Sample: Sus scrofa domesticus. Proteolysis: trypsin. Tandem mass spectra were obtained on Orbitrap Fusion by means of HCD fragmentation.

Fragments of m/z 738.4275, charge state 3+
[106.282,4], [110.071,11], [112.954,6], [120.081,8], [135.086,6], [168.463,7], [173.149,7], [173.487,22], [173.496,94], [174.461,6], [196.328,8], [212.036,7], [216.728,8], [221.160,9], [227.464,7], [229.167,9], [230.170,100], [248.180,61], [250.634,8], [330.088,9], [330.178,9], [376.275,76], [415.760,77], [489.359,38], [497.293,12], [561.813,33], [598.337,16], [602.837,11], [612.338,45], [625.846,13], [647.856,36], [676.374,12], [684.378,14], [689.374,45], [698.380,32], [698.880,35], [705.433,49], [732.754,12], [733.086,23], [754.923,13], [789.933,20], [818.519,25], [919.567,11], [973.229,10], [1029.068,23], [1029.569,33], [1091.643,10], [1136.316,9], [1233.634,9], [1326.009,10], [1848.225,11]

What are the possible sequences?
[+229.1629]-QK[+229.1629]DYETATLSEIK[+229.1629]
Confidence: 0.99

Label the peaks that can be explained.
376.275: y1+ | 489.359: y2+ | 705.433: y4+ | 818.519: y5+ | 919.567: y6+ | 1091.643: y8+ | 415.760: b3++ | 497.293: b4++ | 561.813: b5++ | 612.338: b6++ | 647.856: b7++ | 698.380: b8++ | 754.923: b9++ | 689.374: b8-H2O++ | 732.754: p-NH3+++ | 230.170: whole tag | 698.880: b8++ iso1 | 733.086: p-NH3+++ iso1

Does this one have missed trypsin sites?
Missed after K2; count 1.

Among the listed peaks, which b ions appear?
b3, b4, b5, b6, b7, b8 and b9.